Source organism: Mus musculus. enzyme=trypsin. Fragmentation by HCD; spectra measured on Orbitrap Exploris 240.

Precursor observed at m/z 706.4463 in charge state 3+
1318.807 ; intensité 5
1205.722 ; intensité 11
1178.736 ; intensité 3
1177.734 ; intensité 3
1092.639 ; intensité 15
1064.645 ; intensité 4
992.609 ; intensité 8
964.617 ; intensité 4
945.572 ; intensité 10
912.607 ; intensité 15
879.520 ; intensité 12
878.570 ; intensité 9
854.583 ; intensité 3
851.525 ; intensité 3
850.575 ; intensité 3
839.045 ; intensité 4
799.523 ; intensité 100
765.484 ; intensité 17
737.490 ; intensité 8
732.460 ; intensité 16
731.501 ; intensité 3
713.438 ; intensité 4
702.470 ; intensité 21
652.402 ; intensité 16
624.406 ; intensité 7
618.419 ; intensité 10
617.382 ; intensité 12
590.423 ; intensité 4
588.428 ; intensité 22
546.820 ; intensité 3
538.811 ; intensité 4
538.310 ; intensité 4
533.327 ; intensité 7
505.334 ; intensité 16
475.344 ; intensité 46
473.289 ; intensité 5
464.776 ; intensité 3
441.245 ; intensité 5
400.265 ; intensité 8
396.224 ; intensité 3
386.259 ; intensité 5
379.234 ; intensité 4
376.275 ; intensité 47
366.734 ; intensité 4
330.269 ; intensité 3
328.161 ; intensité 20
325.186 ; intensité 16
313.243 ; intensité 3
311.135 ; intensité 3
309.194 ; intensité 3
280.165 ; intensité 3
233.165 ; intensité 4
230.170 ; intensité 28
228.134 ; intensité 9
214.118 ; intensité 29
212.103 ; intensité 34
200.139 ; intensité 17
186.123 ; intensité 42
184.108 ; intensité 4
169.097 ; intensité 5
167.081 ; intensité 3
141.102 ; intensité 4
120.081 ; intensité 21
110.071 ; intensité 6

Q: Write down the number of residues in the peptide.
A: Number of residues: 14.

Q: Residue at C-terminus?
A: Lysine, symbol K.

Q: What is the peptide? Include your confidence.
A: NVNIFK(tmt)FIIPNIVK(tmt) 0.99

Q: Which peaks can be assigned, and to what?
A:
376.275,y1
475.344,y2
588.428,y3
702.470,y4
799.523,y5
400.265,y5^2
912.607,y6
839.045,y10^2
214.118,b2
328.161,b3
441.245,b4
945.572,b6
473.289,b6^2
1092.639,b7
546.820,b7^2
1205.722,b8
1318.807,b9
311.135,b3-17
464.776,b6-17^2
538.310,b7-17^2
186.123,a2
1064.645,a7
1177.734,a8
184.108,internal PN-28
200.139,internal NI-28
212.103,internal PN
228.134,internal NI
325.186,internal IPN
505.334,internal FK(tmt)
618.419,internal IFK(tmt)
652.402,internal FK(tmt)F
731.501,internal K(tmt)FII
732.460,internal NIFK(tmt)
765.484,internal IFK(tmt)F
120.081,immonium F
230.170,intact tag
538.811,b7-17^2 isotope
1178.736,a8 isotope

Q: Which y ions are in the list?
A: y1, y2, y3, y4, y5, y6 and y10.

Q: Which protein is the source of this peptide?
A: L-lactate dehydrogenase A chain (Ldha, P06151), residues 113 to 126.

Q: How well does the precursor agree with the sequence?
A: The computed m/z is 706.4465; the error is therefore -0.4 ppm.